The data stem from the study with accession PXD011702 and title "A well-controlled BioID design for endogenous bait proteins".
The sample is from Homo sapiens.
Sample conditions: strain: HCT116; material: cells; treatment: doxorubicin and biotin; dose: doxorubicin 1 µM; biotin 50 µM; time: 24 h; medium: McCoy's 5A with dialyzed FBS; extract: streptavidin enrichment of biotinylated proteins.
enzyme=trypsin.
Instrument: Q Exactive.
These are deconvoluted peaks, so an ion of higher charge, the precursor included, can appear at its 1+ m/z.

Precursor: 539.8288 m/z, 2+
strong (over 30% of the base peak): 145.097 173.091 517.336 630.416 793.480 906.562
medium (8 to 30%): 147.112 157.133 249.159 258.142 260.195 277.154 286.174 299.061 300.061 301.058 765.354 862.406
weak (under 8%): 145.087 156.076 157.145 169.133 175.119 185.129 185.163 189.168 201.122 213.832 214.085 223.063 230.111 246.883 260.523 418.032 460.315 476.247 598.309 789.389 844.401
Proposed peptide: TALYLGSLIK
Posterior probability: 0.99
Chemical formula: C51H87N11O14
Intensity explained: 76%
Bonds covered: 7 of 9
From protein: Retinaldehyde dehydrogenase 3 (ALDH1A3, P47895)
Observed mass: 1077.643 Da
Termini: one end was not made by the enzyme
Interpreted peaks:
* 147.112 = y1
* 260.195 = y2
* 460.315 = y4
* 517.336 = y5
* 630.416 = y6
* 793.480 = y7
* 906.562 = y8
* 173.091 = b2
* 286.174 = b3
* 145.097 = a2
* 157.133 = int(AL-CO)
* 185.129 = int(AL)
* 201.122 = int(SL)
* 249.159 = int(LY-CO)
* 258.142 = int(LGS)
* 277.154 = int(LY)